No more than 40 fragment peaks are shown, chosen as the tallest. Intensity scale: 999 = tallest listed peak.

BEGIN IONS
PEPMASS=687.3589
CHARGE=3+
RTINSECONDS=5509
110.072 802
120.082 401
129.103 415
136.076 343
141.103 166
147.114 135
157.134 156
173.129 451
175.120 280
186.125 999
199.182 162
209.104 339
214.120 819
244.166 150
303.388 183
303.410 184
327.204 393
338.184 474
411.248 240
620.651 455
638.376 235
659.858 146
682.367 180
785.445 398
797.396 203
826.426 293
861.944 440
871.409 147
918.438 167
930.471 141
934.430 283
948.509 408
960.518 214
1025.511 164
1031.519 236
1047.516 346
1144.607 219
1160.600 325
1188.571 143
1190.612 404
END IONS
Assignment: TVHAAFDKGGQYFNIHVR [99%]
Mods: none
Calculated monoisotopic mass: 2059.0388 Da
Matched intensity: 57%
Bond coverage: 10 of 17
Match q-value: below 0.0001
Species: Drosophila melanogaster
Peak assignments: internal KG 186.125, imm H 110.072, b(3) 338.184, y(16) 3+ 620.651, a(2) 173.129, y(15) 2+ 861.944, y(7) 948.509, y(10) 1190.612, imm F 120.082, y(6) 785.445, imm Y 136.076, internal HA 209.104, y(14) 2+ 826.426, y(1) 175.120, y(3) 411.248, y(5) 638.376, y(11) 2+ 659.858, y(16) 2+ 930.471

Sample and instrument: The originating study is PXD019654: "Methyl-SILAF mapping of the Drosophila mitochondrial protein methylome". The sample is from Drosophila melanogaster. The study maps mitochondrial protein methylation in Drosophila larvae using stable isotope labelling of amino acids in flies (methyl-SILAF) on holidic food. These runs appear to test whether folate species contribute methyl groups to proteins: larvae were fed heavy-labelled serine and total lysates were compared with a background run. Digestion protease: trypsin. Spectra were acquired by HCD fragmentation.